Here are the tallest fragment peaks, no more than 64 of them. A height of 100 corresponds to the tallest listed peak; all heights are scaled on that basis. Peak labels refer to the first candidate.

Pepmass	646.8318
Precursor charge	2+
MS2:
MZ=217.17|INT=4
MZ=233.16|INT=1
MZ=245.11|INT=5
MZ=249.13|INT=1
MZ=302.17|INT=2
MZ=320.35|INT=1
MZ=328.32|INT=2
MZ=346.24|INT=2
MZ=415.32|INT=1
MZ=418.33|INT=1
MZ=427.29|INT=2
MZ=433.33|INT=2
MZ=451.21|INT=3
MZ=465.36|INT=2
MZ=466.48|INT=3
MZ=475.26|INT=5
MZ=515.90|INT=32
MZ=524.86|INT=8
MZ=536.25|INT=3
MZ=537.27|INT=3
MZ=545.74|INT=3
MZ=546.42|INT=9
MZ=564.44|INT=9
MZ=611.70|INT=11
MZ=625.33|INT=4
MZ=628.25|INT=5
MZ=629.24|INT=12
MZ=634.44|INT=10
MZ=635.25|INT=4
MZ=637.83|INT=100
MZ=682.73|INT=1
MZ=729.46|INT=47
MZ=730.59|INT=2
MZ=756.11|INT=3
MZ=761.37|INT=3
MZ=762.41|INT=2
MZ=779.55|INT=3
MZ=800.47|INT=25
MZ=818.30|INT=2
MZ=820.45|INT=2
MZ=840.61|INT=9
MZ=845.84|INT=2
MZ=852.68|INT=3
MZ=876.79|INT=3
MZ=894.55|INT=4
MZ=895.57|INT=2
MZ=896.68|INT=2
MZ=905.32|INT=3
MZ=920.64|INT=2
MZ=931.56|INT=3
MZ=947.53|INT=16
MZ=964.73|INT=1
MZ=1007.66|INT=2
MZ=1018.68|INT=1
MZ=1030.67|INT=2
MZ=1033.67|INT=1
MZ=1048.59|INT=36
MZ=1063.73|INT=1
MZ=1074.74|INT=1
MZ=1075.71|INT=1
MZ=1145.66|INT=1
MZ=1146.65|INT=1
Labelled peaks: 729.46 y7; 800.47 y8 +A; 947.53 y9 +F; 1048.59 y10 +T; 524.86 y10^2; 245.11 b2 +IM; 346.24 b3 +T; 564.44 b5 +FA; 515.90 y10-H2O^2; 328.32 b3-H2O; 475.26 b4-H2O; 546.42 b5-H2O; 217.17 a2; 536.25 a5; 637.83 precursor-H2O^2; 730.59 y7 isotope
Peptide candidates:
  IMTFAPEVEGAK (0.99)
PTMs: none | Calculated mass: 1291.6482 Da | Precursor error: +0.6 ppm | Share of listed intensity explained: 70% | Backbone bonds with an ion: 4 of 11 | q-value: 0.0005 | Protein's organism: Staphylococcus aureus

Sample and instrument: The analysed material came from Staphylococcus aureus subsp. aureus str. Newman. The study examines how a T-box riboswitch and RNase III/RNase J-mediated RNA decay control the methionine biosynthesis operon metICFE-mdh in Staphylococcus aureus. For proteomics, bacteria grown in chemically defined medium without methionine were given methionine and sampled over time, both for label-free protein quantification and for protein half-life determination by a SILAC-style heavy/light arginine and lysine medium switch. Sample conditions: strain: Newman; material: cells; medium: chemically defined medium without methionine; treatment: methionine addition after methionine deprivation; dose: 10 mM methionine. Proteins were proteolysed with trypsin. Expect fragment mass errors of up to 0.5 m/z.